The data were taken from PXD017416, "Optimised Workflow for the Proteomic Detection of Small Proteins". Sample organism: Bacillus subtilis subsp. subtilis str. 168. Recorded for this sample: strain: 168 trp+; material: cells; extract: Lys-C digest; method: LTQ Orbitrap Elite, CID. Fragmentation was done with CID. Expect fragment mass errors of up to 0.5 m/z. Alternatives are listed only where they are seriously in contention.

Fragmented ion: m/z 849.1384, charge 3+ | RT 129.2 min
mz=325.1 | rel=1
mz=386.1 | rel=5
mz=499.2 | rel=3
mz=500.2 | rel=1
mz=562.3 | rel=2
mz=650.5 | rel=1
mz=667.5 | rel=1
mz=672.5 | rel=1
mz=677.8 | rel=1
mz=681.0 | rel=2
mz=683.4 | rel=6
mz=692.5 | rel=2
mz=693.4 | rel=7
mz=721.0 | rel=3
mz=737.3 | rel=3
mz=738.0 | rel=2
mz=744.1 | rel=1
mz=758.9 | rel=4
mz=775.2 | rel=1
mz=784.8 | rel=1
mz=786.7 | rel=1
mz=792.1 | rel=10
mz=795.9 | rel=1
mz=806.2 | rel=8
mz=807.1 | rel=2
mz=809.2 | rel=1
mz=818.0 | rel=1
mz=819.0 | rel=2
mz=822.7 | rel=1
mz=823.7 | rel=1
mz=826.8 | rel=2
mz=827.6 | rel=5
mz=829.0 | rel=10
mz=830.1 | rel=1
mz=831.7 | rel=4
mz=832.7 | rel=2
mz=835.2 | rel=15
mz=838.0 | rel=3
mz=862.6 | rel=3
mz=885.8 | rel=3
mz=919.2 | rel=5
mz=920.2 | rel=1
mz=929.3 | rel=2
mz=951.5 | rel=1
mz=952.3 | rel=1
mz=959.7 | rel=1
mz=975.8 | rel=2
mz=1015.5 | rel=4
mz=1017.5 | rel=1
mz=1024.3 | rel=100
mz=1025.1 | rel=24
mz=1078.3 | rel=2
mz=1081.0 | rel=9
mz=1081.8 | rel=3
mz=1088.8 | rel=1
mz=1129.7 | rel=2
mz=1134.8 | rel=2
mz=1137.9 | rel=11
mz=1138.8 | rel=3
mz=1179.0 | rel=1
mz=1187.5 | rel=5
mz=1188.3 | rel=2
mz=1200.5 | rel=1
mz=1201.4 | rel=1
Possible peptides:
* (carb)-EVNLPIIIHNRDATEDVVTILK | very likely, 85%
* anything else | long shot, 15%
Mods: carbamylation on the N-terminus
Chemical formula: C112H189N31O36
Precursor mass error: +0.9 ppm
Matched intensity: 56%
Bonds covered: 8 of 21
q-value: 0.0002
From protein: Uncharacterized metal-dependent hydrolase YabD (yabD, P37545)
Residues: 120-141
Protein's organism: Bacillus subtilis
Precursor neutral mass: 2544.393 Da
Fragment ions: b3 = 386.1, b4 = 499.2, b4 isotope = 500.2, y18^3 = 683.4, y13^2 = 737.3, y20^3 = 758.9, y21^3 = 792.1, y14^2 = 806.2, y15^2 = 862.6, y16^2 = 919.2, y18^2 = 1024.3, y19^2 = 1081.0, y20^2 = 1137.9, y21^2 = 1187.5